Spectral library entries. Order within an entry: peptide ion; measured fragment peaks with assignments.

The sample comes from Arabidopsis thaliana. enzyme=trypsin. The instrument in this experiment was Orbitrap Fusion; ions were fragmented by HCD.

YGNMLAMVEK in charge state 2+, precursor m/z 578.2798
84.080(5) [imm K-NH3]
86.096(28) [imm L/I]
87.055(7) [imm N]
129.102(12) [y1-H2O]
130.065(8)
130.086(6) [y1-NH3]
136.075(100) [imm Y]
147.112(12) [y1]
148.075(5)
159.092(28)
170.092(7)
181.624(15)
181.643(6)
187.144(11)
193.097(7) [a2]
203.139(10)
218.098(6) [int NM-CO]
221.092(15) [b2]
246.091(5) [int NM]
258.145(12) [y2-H2O]
276.156(13) [y2]
316.170(5) [int MLA]
335.135(30) [b3]
375.225(12) [y3]
390.177(7)
506.265(11) [y4]
534.237(5)
535.244(6)
690.388(24) [y6]
691.391(28)
767.406(10)
768.410(21)
822.431(16)
935.480(5) [y8]
936.472(15)
942.474(9)
954.488(18)
976.469(11)
992.490(7) [y9]
993.493(26)
P(correct): 99%

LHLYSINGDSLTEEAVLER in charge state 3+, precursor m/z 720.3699
113.148(13)
115.520(12)
137.042(15)
144.507(15)
146.460(17)
169.452(18)
173.129(16)
175.119(29) [y1]
181.630(100)
251.149(55) [b2]
261.611(19)
364.234(37) [b3]
394.237(20)
394.730(21)
417.250(51) [y3]
455.223(19)
502.303(20)
516.317(30) [y4]
587.355(46) [y5]
597.577(22)
716.395(69) [y6]
845.434(62) [y7]
946.488(89) [y8]
1082.526(26) [b10-H2O]
1101.555(24)
P(correct): 99%

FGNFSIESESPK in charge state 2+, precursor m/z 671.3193
120.080(100) [imm F]
136.076(7)
147.113(8) [y1]
172.072(8) [int GN]
175.119(6)
177.102(10) [a2]
181.636(14)
201.123(7) [int SI]
205.097(27) [b2]
215.138(6)
234.123(17) [int NF-CO]
244.166(37) [y2]
262.117(10) [int NF]
319.141(48) [b3]
331.145(6)
331.197(22) [y3]
343.197(11)
371.134(6)
427.740(8)
466.206(7) [b4]
547.274(25) [y5]
658.296(6) [y6-H2O]
676.317(32) [y6]
741.388(14)
772.393(7)
789.397(23) [y7]
790.404(34)
854.477(9)
876.433(56) [y8]
877.435(87)
954.552(6)
982.534(14)
998.577(6)
1023.502(11) [y9]
1024.506(43)
1025.563(8)
1138.540(8)
1177.556(7)
1178.544(11)
1195.560(23)
P(correct): 99%